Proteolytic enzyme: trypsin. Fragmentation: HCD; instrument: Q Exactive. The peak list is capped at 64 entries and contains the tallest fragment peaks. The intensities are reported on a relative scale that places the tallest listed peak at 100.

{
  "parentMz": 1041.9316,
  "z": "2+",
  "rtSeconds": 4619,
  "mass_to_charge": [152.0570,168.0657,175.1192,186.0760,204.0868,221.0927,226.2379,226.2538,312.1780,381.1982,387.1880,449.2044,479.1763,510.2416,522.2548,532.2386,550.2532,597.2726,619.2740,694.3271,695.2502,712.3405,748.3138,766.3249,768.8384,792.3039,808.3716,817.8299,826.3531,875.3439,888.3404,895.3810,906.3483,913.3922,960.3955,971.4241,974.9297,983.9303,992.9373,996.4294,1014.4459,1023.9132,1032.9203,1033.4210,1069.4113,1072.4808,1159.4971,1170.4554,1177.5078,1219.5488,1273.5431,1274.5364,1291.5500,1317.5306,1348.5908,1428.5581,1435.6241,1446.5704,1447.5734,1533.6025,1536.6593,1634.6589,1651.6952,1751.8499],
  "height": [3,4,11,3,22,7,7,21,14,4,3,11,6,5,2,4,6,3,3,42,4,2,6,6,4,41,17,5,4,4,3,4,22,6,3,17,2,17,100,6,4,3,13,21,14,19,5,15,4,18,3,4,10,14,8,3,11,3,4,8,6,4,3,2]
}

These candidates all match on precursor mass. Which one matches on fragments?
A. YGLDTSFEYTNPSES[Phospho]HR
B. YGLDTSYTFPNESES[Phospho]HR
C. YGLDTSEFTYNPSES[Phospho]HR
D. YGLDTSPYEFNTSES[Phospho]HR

C, sequence YGLDTSEFTYNPSES[Phospho]HR.

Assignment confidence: high, 99%
Fragment assignments:
992.9373: precursor-H3PO4++
694.3271: y6-H3PO4+
792.3039: y6+
906.3483: y7+
1033.4210: precursor-NH3++
1072.4808: y9-H3PO4+
1219.5488: y10-H3PO4+
808.3716: y7-H3PO4+
1170.4554: y9+
312.1780: y2+
1317.5306: y10+
1069.4113: y8+
1032.9203: precursor-H2O++
175.1192: y1+
1435.6241: y12-H3PO4+
449.2044: b4+
1291.5500: b11+
1348.5908: y11-H3PO4+
1533.6025: y12+
221.0927: b2+
766.3249: b7+
996.4294: b9-H2O+
748.3138: b7-H2O+
479.1763: y3+
550.2532: b5+
913.3922: b8+
817.8299: y13++
1159.4971: b10-H2O+
510.2416: y4-H3PO4+
381.1982: y3-H3PO4+
1177.5078: b10+
695.2502: y5+
875.3439: y14++
826.3531: y14-H3PO4++
1634.6589: y13+
1014.4459: b9+
1274.5364: b11-H2O+ isotope
768.8384: y13-H3PO4++
895.3810: b8-H2O+
532.2386: b5-H2O+
1447.5734: y11+ isotope
1428.5581: y11-H2O+
1446.5704: y11+
387.1880: internal GLDT
888.3404: y7-H2O+
1273.5431: b11-H2O+
597.2726: y5-H3PO4+
1651.6952: y14-H3PO4+
960.3955: y16++
619.2740: b6-H2O+
522.2548: a5+